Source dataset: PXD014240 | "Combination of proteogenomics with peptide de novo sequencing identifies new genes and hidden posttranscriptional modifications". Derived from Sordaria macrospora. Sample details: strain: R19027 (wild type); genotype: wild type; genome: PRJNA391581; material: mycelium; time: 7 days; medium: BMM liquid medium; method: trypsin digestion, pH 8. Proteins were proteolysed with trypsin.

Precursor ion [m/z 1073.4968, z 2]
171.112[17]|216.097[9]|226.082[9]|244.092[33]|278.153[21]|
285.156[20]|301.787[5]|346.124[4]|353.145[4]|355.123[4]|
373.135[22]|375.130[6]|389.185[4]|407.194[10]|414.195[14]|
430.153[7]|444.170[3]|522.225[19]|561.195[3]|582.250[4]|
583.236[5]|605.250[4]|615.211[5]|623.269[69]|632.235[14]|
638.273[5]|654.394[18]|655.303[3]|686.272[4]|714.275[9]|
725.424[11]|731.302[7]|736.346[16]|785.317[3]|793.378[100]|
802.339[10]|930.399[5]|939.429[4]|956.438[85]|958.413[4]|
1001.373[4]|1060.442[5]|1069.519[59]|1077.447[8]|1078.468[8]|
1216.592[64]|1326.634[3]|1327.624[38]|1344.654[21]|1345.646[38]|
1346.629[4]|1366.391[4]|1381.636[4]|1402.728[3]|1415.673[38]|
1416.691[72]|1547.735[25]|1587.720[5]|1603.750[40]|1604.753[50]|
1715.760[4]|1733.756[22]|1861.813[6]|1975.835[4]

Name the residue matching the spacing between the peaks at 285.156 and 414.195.
Observed 129.039, residue mass 129.043, matched to glutamate (E).

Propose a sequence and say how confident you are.
1. AVNEEGMAQFLYGITDEMK, probability 99%

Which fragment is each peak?
278.15,y2
407.19,y3
522.23,y4
623.27,y5
736.35,y6
793.38,y7
956.44,y8
1069.52,y9
1216.59,y10
1344.65,y11
1415.67,y12
1603.75,y14
1861.81,y16
171.11,b2
285.16,b3
414.20,b4
731.30,b7
802.34,b8
930.40,b9
389.19,y3-H2O
605.25,y5-H2O
1326.63,y11-H2O
1327.62,y11-NH3
1715.76,y15-NH3
582.25,b6-H2O
583.24,b6-NH3
714.28,b7-NH3
785.32,b8-NH3
1060.44,b10-NH3
216.10,internal NE-CO
226.08,internal NE-H2O
244.09,internal NE
346.12,internal TDE
355.12,internal NEE-H2O
373.14,internal NEE
1604.75,y14 M+1

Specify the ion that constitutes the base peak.
Peak m/z 793.378 -> y7: the last 7 residues (GITDEMK), charge 1+.

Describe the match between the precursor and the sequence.
Since the calculated m/z is 1073.4952, the error works out to +1.5 ppm.

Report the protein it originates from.
Presequence protease, mitochondrial (SMACR_03968, A0A8S9A362), residues 935 to 953.